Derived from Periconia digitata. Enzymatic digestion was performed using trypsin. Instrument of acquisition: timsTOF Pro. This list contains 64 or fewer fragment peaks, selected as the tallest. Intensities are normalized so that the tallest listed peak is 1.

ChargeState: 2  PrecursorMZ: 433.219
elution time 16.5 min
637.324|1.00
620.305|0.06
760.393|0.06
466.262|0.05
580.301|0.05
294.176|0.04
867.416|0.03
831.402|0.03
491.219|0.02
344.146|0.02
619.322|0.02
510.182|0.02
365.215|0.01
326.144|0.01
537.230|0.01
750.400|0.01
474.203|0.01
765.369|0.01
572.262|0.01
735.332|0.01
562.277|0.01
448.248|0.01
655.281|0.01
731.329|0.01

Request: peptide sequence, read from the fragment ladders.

With a charge of 2+, the precursor at m/z 433.219 amounts to 864.423 Da as a neutral molecule.

From the C-terminus, the y series, with water plus one proton (19.018) as its origin:
y2 294.176: +275.158 = possibly F + K (order not shown)
y3 365.215: +71.039 = A
y4 466.262: +101.047 = T
y5 580.301: +114.039 = N
y6 637.324: +57.023 = G
y7 750.400: +113.076 = L/I
Gap from the last y ion to MH+: 115.03 = D

Combined: DLGNTA<275.158>. These steps give only the mass of each gap. Mass does not tell L from I, so L stands for either.

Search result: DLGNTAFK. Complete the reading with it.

275.158 = FK (calculated 275.163)
The peptide's calculated mass is 864.434 Da.

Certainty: 99%
Annotated peaks:
m/z 294.18: y(2)
m/z 365.22: y(3)
m/z 448.25: y(4)-18
m/z 466.26: y(4)
m/z 572.26: b(6)
m/z 580.30: y(5)
m/z 637.32: y(6)
m/z 750.40: y(7)